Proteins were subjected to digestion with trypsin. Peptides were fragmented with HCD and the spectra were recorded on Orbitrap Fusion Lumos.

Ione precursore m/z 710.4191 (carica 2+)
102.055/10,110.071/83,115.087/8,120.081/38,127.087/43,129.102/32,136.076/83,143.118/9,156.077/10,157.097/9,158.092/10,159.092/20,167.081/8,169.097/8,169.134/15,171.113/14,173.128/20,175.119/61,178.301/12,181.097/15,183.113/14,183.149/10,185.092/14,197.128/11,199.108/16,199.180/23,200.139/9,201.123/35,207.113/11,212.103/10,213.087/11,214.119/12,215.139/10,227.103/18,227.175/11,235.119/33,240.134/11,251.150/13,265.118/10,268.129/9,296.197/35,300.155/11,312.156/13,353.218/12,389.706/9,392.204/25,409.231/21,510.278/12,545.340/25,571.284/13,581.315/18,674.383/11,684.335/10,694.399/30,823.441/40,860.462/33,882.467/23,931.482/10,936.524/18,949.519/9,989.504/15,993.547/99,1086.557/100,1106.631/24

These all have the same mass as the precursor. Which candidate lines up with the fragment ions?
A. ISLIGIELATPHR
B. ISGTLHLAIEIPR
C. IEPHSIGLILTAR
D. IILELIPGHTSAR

A, that is, ISLIGIELATPHR.

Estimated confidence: 99%
Assigned peaks: y9 = 993.547, Imm-H = 110.071, y1 = 175.119, y7 = 823.441, b3-H2O = 296.197, b2 = 201.123, y6 = 694.399, y3-NH3 = 392.204, y10 = 1106.631, y3 = 409.231, a2 = 173.128, y5 = 581.315, y8 = 936.524, b2-H2O = 183.113, y4 = 510.278, internal-GIE = 300.155, y1-NH3 = 158.092, Imm-E = 102.055